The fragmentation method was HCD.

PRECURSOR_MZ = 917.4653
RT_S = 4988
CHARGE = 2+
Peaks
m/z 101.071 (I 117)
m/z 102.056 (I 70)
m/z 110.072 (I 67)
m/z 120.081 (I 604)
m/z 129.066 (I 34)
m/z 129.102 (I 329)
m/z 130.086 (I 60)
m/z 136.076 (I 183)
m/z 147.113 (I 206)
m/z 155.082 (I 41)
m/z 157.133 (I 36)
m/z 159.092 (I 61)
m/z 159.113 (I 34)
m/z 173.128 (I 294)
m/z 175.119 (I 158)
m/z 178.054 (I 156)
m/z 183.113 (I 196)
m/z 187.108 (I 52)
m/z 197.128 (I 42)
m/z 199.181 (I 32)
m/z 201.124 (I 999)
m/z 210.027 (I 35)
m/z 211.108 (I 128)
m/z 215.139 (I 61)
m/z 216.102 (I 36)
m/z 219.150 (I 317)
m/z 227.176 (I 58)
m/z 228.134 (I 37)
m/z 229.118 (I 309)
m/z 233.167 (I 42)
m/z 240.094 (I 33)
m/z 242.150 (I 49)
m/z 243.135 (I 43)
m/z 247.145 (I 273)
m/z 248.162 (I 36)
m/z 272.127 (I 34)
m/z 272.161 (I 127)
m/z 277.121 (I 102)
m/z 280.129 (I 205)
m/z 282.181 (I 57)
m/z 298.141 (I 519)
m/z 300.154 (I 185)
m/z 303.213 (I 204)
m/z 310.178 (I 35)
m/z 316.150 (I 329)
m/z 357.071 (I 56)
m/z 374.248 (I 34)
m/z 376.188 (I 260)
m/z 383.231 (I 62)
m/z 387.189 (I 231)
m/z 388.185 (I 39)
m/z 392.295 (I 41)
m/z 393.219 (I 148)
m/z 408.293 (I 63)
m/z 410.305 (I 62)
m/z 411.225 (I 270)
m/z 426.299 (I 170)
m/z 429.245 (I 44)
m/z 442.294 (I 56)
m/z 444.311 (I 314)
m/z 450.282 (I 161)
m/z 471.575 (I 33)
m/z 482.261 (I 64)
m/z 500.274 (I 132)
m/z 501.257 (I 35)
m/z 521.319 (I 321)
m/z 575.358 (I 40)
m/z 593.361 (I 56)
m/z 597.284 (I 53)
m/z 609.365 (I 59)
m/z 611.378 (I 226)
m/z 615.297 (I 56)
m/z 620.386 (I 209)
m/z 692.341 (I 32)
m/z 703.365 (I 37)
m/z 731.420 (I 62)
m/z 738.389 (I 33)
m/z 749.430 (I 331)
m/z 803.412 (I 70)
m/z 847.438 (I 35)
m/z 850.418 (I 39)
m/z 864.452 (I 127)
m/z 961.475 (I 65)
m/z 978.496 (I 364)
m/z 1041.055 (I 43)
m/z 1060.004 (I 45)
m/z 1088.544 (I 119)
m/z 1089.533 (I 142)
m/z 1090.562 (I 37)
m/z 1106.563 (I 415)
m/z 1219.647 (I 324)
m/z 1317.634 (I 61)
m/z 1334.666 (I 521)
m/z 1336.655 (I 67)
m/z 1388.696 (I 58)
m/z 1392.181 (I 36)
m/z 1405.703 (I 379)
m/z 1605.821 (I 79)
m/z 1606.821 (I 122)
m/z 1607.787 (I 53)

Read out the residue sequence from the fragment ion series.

Since the precursor at m/z 917.4653 has charge 2+, its neutral mass is 1832.916 Da.

y ions in order from the C-terminus, measured from water plus a proton (19.018):
y1 147.113: +128.095 = K
y2 303.213: +156.100 = R
y3 450.282: +147.069 = F
y4 521.319: +71.037 = A
y5 620.386: +99.067 = V
y6 749.430: +129.044 = E
y7 864.452: +115.022 = D
y8 978.496: +114.044 = N
y9 1106.563: +128.067 = Q
y10 1219.647: +113.084 = L/I
y11 1334.666: +115.019 = D
y12 1405.703: +71.037 = A
y14 1605.821: +200.118 = possibly L/I + S, or T + V (order not shown)
Going from the last y ion to the whole peptide (MH+): 228.10 = possibly D + L/I, or E + V, or M + P, or N + N (order not shown)

Series: b; read from: N-terminus; start: a proton (1.007):
b2 229.118: +228.111 = possibly D + L/I, or E + V, or M + P (order not shown)
b3 316.150: +87.032 = S
b5 500.274: +184.124 = possibly A + L/I (order not shown)
b6 615.297: +115.023 = D

The complement of y 1405.703 lies 113.08 from b 316.150: L/I

That gives <228.111>SLADLQNDEVAFRK; these steps do not settle the rest. Any L could be I.

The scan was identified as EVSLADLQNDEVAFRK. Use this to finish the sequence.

Gap 228.111 -> EV (228.111)
The whole peptide comes to 1832.927 Da, against 1832.916 measured.

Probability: 0.90
Peak labels: 101.071 is Q immonium, 102.056 is a1, 120.081 is F immonium, 129.102 is y1-H2O, 130.086 is y1-NH3, 147.113 is y1, 159.113 is internal VS-CO, 187.108 is internal VS, 201.124 is a2, 211.108 is b2-H2O, 229.118 is b2, 242.150 is internal LQ, 272.161 is internal SLA, 298.141 is b3-H2O, 300.154 is internal LAD, 303.213 is y2, 316.150 is b3, 387.189 is internal SLAD, 411.225 is b4-H2O, 450.282 is y3, 482.261 is b5-H2O, 500.274 is b5, 521.319 is y4, 597.284 is b6-H2O, 615.297 is b6, 620.386 is y5, 703.365 is y12++, 731.420 is y6-H2O, 749.430 is y6, 803.412 is y14++, 847.438 is y7-NH3, 864.452 is y7, 961.475 is y8-NH3, 978.496 is y8, 1088.544 is y9-H2O, 1089.533 is y9-NH3, 1106.563 is y9, 1219.647 is y10, 1317.634 is y11-NH3, 1334.666 is y11, 1405.703 is y12, 1605.821 is y14, 1606.821 is y14 isotope